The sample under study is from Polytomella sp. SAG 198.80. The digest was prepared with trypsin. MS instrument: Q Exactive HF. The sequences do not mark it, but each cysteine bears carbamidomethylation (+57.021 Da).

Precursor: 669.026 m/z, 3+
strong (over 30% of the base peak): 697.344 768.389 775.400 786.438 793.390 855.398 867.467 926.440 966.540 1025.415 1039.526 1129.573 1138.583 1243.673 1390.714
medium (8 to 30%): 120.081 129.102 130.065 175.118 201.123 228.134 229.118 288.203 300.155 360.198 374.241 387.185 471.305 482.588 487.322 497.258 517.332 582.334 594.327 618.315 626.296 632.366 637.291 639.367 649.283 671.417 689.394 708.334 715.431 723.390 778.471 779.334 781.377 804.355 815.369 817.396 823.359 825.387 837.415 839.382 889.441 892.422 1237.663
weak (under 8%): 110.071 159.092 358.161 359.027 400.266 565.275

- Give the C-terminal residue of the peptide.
  Arginine, written R.

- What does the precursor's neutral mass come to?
  The neutral mass is 2004.056 Da, from (m/z − 1.00728) × 3.

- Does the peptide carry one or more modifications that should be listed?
  No, there is none to report.

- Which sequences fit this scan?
  DLAFLHAVVLASAAEHAGGR
Assignment confidence: near certain

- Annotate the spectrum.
  H immonium 110.07; F immonium 120.08; y_1 175.12; a_2 201.12; b_2 229.12; b_3 300.16; y_4 360.20; y_5 497.26; y_6 626.30; y_7 697.34; y_15^2+ 723.39; y_9 855.40; b_8 867.47; y_10 926.44; b_9 966.54; y_11 1039.53; y_12 1138.58; y_13 1237.66

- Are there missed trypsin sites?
  No.